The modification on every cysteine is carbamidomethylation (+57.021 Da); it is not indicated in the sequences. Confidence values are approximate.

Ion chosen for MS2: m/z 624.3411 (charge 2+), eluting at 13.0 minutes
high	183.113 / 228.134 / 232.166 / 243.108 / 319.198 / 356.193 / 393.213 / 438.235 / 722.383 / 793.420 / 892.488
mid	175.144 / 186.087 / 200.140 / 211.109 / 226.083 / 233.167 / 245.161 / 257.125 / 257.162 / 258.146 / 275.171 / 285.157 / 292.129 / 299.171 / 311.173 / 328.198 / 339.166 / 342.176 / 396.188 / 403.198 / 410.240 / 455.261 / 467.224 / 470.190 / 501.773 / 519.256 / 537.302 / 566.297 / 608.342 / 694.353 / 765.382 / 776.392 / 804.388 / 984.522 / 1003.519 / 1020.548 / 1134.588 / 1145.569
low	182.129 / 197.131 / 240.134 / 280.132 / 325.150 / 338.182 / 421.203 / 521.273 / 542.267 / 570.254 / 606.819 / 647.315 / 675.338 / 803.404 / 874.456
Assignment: LNQVANAVYQK 99%
Precursor error: +0.5 ppm; Explained intensity: 67%; Bonds covered: 9 of 10; Measured neutral mass: 1246.668 Da; Stretches of unproven order: Q10-K11
Ions assigned: 186.087 = AN internal; 200.140 = a(2); 211.109 = b(2)-NH3; 228.134 = b(2); 243.108 = NQ internal; 257.125 = ANA internal; 257.162 = y(2)-H2O; 258.146 = y(2)-NH3; 275.171 = y(2); 285.157 = VAN internal; 292.129 = YQ internal; 299.171 = QVA internal; 328.198 = a(3); 338.182 = b(3)-H2O; 339.166 = b(3)-NH3; 342.176 = NQV internal; 356.193 = b(3); 438.235 = y(3); 455.261 = b(4); 537.302 = y(4); 608.342 = y(5); 694.353 = b(7)-NH3; 722.383 = y(6); 776.392 = y(7)-NH3; 793.420 = y(7); 892.488 = y(8); 1003.519 = y(9)-NH3; 1020.548 = y(9); 1134.588 = y(10)

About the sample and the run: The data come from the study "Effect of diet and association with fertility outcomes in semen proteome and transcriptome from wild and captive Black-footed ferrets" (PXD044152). Origin (species): Mustela nigripes. Experimental condition: material: semen (pooled by diet group); method: C18 nanoLC 60 min, Orbitrap Exploris 480, data-dependent acquisition. The peptides come from proteins digested with trypsin.